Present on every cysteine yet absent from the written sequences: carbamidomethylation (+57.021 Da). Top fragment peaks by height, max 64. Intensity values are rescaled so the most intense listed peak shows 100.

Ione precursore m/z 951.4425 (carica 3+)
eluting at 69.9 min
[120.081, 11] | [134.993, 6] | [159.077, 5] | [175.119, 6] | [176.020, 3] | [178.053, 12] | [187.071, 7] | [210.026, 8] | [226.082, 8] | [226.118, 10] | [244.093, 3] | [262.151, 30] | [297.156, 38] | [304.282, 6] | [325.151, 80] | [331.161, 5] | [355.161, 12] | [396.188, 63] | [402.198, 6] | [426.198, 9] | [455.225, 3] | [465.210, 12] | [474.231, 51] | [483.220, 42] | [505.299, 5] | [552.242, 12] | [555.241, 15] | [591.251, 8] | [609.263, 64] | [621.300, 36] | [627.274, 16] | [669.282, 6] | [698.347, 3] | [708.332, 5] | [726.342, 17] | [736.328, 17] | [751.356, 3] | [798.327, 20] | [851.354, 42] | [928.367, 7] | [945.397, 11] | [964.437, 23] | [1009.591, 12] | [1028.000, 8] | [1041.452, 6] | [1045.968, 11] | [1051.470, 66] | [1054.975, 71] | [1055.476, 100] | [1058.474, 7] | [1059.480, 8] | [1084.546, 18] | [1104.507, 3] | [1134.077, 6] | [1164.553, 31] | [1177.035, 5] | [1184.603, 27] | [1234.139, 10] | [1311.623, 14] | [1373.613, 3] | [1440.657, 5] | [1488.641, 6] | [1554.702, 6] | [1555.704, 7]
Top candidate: AN[+0.9840]GVASSGVPQEAENEFLSLDDFPDSR
Confidence in the match: fairly high
Modified residues: deamidation on N2
Chemical formula: C121H182N32O48
Precursor mass error: +9.5 ppm
Protein: Condensin-2 complex subunit H2 (NCAPH2, Q6IBW4)
Position in protein: 102-128
Organism: Homo sapiens
Neutral mass: 2851.306 Da
Order not shown by the fragments: A1-N2, V4-G8, P10-E14, P24-D25
Ion assignments:
mz,ion
120.081,Imm-F
159.077,a2
175.119,y1
187.071,b2
226.082,b3-H2O
226.118,int(PQ)
244.093,b3
262.151,y2
325.151,b4-H2O
331.161,int(SSGV)
355.161,int(PQE)
396.188,b5-H2O
426.198,int(PQEA)
474.231,y4
483.220,b6-H2O
555.241,int(PQEAE)
621.300,y5
627.274,b8-H2O
669.282,int(PQEAEN)
726.342,b9-H2O
736.328,y6
851.354,y7
964.437,y8
1045.968,y18-H2O^2+
1051.470,y9
1054.975,y18^2+
1055.476,y18^2+ isotope
1104.507,y19^2+
1164.553,y10
1311.623,y11
1440.657,y12
1554.702,y13
1555.704,y13 isotope

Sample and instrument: The sample under study is from Homo sapiens. Experimental condition: strain: U2OS; material: cells; method: Q Exactive HF; fraction: F2. Digested with trypsin. Fragmentation was carried out by HCD.